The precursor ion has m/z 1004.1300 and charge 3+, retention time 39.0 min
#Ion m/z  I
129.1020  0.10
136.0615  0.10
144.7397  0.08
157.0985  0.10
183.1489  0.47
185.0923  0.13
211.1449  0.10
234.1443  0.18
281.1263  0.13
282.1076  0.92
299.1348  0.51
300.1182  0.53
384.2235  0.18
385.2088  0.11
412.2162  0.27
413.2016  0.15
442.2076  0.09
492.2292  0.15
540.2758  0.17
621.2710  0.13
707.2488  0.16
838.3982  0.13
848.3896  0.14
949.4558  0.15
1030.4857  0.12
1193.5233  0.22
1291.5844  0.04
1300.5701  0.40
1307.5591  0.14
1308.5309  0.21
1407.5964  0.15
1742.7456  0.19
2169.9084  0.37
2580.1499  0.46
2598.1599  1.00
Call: DSPLPSNIQTGGTPTHVDDETGGIEEESK
Chance of being right: 90%
Modified residues: none
Chemical formula: C124H196N34O53
Theoretical neutral mass: 3009.3687 Da
Precursor mass error: -0.2 ppm
Intensity explained: 82%
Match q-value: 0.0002
From protein: Nuclear protein MDM1 (LOC552243, A0A7M7LT93)
Protein's organism: Apis mellifera
Order not shown by the fragments: D1-P3, P5-T13, P14-H16, D19-E20, G22-I24, S28-K29
Peak identities: 129.1020 -> y(1)-H2O; 157.0985 -> int SP-CO; 183.1489 -> int PL-CO; 185.0923 -> int SP; 211.1449 -> int PL; 234.1443 -> y(2); 282.1076 -> b(3)-H2O; 299.1348 -> int PSN; 300.1182 -> b(3); 385.2088 -> a(4); 412.2162 -> int LPSN; 413.2016 -> b(4); 492.2292 -> y(4); 540.2758 -> int PSNIQ; 621.2710 -> y(5); 848.3896 -> y(8); 949.4558 -> y(9); 1193.5233 -> y(11); 1308.5309 -> y(12); 1407.5964 -> y(13); 1742.7456 -> y(16); 2169.9084 -> y(21)-NH3; 2580.1499 -> y(25)-H2O; 2598.1599 -> y(25)

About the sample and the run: Source species: Apis mellifera. Cleavage enzyme: trypsin. Run on Q Exactive.